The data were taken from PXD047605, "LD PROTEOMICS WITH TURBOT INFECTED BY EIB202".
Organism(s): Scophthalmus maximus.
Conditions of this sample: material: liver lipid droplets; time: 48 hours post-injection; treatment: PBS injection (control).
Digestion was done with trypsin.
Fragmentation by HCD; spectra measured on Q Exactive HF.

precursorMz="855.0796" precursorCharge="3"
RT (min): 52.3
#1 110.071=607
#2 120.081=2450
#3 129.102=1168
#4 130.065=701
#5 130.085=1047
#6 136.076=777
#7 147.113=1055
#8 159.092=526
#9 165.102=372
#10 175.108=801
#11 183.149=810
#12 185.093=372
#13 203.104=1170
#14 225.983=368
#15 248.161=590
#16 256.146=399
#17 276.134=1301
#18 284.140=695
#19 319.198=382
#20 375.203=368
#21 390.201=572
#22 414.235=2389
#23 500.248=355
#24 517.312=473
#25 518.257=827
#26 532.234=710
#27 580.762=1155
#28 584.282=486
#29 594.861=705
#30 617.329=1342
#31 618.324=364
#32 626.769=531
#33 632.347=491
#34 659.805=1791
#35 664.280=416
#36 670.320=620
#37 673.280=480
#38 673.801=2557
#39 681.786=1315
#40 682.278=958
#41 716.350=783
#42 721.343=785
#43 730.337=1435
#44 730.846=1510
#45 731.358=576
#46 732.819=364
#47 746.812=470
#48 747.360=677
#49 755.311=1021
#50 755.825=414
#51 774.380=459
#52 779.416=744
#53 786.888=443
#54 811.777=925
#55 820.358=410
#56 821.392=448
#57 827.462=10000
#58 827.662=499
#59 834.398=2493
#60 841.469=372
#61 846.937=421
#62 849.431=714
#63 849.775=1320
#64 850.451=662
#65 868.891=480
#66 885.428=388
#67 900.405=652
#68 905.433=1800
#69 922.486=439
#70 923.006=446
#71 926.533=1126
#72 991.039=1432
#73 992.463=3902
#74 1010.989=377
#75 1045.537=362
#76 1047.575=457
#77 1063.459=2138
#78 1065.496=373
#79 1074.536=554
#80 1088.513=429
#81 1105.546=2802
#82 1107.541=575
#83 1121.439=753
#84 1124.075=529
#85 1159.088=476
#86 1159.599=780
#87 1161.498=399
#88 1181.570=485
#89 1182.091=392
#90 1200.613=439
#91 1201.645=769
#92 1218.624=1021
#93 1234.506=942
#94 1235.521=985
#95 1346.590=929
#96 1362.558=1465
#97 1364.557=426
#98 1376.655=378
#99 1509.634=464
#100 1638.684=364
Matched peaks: y(1) = 147.113; y(3) = 390.201; y(4) = 518.257; y(5) = 617.329; y(7) = 827.462; y(7)(2+) = 414.235; y(8) = 926.533; y(10) = 1201.645; y(20)(3+) = 821.392; b(2) = 203.104; b(9) = 1121.439; b(10) = 1234.506; b(11) = 1362.558; b(11)(2+) = 681.786; b(12) = 1509.634; b(12)(2+) = 755.311; b(14)(2+) = 868.891; y(1)-H2O = 129.102; y(1)-NH3 = 130.085; y(4)-H2O = 500.248; b(2)-H2O = 185.093; b(11)-NH3(2+) = 673.280; b(12)-NH3(2+) = 746.812; a(2) = 175.108; FQV internal = 375.203; H immonium = 110.071; F immonium = 120.081
Top candidate: TTSEEFHEC[+57.0215]LQFQVPIVQNEK (99%)
Explained intensity: 37%
Residues whose order the peaks leave open: S3-C9, P15-I16, N19-E20